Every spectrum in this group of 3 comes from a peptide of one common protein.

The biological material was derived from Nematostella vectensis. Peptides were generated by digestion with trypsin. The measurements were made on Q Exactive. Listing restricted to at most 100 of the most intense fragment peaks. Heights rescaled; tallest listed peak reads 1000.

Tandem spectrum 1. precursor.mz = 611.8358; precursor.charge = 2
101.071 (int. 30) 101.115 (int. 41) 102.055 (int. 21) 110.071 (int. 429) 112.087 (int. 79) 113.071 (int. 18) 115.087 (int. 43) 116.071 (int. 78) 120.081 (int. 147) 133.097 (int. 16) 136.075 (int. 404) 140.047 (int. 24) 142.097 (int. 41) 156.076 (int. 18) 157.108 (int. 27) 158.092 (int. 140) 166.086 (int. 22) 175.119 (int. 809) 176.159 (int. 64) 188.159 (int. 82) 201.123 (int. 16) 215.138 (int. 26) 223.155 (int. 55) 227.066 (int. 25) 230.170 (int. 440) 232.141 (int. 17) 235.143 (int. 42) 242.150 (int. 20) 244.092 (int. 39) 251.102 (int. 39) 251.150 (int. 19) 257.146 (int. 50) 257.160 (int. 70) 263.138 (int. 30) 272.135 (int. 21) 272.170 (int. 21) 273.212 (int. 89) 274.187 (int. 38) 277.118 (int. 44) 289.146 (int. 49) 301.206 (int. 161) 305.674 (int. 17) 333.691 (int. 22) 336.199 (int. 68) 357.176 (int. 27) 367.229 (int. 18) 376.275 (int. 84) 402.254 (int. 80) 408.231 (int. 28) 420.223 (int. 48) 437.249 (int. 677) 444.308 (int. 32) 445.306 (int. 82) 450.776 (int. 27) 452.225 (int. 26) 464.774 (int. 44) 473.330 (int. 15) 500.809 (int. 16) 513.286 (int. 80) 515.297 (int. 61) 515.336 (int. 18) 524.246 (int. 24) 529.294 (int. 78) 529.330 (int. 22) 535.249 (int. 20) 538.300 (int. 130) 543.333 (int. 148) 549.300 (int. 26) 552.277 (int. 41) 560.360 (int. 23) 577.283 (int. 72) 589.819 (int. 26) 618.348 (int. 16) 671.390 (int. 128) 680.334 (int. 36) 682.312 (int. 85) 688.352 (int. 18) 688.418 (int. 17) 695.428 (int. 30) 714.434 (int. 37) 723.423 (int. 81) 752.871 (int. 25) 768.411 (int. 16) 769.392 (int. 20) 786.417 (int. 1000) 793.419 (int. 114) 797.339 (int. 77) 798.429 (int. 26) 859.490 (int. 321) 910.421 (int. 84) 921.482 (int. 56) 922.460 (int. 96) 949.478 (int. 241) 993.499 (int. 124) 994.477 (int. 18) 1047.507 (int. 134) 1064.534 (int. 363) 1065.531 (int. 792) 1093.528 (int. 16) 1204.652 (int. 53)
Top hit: (+229.16)-AELQDYVR - 0.99
Ion assignments: {"y1": 175.119, "y2": 274.187, "y3": 437.249, "y4": 552.277, "y5": 680.334, "y6": 793.419, "y7": 922.460, "b1": 301.206, "b3": 543.333, "b4": 671.390, "b5": 786.417, "b6": 949.478, "y1-H2O": 157.108, "y1-NH3": 158.092, "y2-NH3": 257.160, "y3-NH3": 420.223, "y4-NH3": 535.249, "b5-H2O": 768.411, "b5-NH3": 769.392, "a1": 273.212, "a2": 402.254, "a3": 515.336, "a6": 921.482, "int(YV-CO)": 235.143, "int(LQ)": 242.150, "int(QD)": 244.092, "int(YV)": 263.138, "int(LQD)": 357.176, "immonium Q": 101.071, "immonium E": 102.055, "immonium R-NH3": 112.087, "immonium Y": 136.075, "cleaved tag": 230.170}

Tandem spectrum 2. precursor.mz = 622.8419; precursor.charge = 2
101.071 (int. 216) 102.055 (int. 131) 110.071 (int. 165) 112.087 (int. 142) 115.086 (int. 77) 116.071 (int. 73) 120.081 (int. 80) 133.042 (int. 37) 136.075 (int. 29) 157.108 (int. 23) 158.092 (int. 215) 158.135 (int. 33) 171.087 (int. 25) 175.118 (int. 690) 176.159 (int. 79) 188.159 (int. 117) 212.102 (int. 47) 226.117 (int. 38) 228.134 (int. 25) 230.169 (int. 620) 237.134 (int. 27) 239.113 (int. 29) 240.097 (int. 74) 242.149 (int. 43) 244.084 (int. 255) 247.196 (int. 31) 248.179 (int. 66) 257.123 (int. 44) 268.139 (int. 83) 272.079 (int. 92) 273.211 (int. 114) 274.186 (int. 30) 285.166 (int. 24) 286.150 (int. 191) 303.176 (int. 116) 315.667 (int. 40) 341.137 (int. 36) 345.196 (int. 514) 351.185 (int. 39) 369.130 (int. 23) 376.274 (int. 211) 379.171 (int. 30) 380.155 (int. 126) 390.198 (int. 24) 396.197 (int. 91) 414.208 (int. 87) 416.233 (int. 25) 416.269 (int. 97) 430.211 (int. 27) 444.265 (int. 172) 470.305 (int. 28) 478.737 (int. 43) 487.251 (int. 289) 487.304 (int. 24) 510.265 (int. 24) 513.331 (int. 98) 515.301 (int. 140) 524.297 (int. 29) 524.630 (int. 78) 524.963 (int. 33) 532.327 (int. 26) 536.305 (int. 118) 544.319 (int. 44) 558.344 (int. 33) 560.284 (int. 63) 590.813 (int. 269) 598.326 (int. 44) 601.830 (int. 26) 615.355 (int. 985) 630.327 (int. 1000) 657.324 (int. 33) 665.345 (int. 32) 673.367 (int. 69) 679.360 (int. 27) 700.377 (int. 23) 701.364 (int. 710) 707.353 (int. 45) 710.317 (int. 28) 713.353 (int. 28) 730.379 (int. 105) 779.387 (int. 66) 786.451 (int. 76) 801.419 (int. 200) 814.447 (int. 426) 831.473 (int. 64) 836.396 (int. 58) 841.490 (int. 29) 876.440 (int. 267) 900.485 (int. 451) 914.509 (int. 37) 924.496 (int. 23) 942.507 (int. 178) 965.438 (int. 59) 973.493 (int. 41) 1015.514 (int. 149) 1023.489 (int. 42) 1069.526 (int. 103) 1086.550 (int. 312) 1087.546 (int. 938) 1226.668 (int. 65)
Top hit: (+229.16)-DVADALQQR - 0.99
Ion assignments: {"y1": 175.118, "y2": 303.176, "y4": 544.319, "y5": 615.355, "y6": 730.379, "y7": 801.419, "y8": 900.485, "b1": 345.196, "b2": 444.265, "b3": 515.301, "b4": 630.327, "b5": 701.364, "b6": 814.447, "b7": 942.507, "y1-H2O": 157.108, "y1-NH3": 158.092, "y2-H2O": 285.166, "y2-NH3": 286.150, "y3-NH3": 414.208, "y5-NH3": 598.326, "y6-NH3": 713.353, "b7-H2O": 924.496, "a2": 416.269, "a3": 487.304, "a5": 673.367, "a6": 786.451, "a7": 914.509, "int(LQ)": 242.149, "int(QQ)": 257.123, "immonium Q": 101.071, "immonium R-NH3": 112.087, "cleaved tag": 230.169}

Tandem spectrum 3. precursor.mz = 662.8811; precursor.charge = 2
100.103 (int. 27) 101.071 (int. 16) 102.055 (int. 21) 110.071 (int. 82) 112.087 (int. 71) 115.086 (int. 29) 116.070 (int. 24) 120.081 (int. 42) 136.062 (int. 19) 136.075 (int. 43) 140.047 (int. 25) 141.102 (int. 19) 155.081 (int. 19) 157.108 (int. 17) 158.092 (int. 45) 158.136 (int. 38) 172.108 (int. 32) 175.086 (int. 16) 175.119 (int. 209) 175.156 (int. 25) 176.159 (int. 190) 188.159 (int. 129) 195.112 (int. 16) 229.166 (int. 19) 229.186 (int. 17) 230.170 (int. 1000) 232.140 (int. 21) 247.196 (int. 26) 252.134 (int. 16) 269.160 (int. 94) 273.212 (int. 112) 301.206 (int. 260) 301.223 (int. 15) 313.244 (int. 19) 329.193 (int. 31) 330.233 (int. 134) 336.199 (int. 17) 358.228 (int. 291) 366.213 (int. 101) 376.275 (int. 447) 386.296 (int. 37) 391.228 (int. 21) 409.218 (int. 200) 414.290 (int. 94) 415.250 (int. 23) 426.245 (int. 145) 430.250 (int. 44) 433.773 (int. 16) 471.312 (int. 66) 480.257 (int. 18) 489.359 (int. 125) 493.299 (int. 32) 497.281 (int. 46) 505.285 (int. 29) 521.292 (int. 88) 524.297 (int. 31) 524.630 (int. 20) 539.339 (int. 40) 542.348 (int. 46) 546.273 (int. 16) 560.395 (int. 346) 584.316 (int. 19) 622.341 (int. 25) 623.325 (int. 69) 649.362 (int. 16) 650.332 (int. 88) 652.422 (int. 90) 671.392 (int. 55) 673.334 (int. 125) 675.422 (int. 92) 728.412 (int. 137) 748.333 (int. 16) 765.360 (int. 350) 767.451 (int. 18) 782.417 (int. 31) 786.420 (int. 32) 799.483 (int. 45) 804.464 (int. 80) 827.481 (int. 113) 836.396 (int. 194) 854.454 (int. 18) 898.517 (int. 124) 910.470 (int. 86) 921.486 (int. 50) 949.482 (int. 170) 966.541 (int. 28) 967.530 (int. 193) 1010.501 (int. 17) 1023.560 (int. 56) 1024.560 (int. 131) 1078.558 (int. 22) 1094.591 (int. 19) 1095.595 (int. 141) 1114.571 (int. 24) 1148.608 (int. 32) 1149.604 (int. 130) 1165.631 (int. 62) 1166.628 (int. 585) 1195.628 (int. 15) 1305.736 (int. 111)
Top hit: (+229.16)-QYEDAIK(+229.16) - 0.99
Ion assignments: {"y1": 376.275, "y2": 489.359, "y3": 560.395, "y4": 675.422, "y5": 804.464, "y6": 967.530, "b1": 358.228, "b2": 521.292, "b3": 650.332, "b4": 765.360, "b5": 836.396, "b6": 949.482, "b4-NH3": 748.333, "a1": 330.233, "a2": 493.299, "a3": 622.341, "a6": 921.486, "immonium Q": 101.071, "immonium E": 102.055, "immonium Y": 136.075, "cleaved tag": 230.170}

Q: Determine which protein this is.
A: C2 domain-containing protein (NEMVEDRAFT_v1g242832, A7S4P7).

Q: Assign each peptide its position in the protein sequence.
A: DVADALQQR (334-342), QYEDAIK (371-377), AELQDYVR (875-882).

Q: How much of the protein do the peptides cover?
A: Together they cover 24 out of 930 residues (3%).